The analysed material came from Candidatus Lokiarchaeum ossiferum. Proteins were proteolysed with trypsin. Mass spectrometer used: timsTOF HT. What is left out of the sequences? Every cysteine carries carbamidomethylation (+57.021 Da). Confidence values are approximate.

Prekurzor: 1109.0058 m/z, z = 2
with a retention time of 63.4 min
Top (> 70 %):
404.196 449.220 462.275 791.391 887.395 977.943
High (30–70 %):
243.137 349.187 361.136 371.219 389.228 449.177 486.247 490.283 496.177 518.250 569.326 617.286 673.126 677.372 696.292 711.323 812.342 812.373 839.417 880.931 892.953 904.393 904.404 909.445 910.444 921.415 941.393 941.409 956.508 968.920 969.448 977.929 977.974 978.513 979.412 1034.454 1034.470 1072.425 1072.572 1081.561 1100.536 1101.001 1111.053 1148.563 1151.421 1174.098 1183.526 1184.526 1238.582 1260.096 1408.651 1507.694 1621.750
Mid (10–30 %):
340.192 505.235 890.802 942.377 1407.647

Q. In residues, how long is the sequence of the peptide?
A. Peptide length = 17 residues.

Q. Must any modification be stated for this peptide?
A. No modifications to list.

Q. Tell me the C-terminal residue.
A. That is lysine (K).

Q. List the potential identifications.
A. YVWFDTEEINEDWTELK
Confidence: 0.99

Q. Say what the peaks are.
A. 449.22 is b3 | 490.28 is y4 | 711.32 is b5 | 791.39 is y6 | 812.37 is b6 | 941.41 is b7 | 968.92 is y15-H2O^2+ | 977.94 is y15^2+ | 1034.47 is y8 | 1183.53 is b9 | 1621.75 is y13

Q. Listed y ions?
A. y4, y6, y8, y13 and y15.

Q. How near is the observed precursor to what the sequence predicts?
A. +0.9 ppm, based on a calculated m/z of 1109.0048.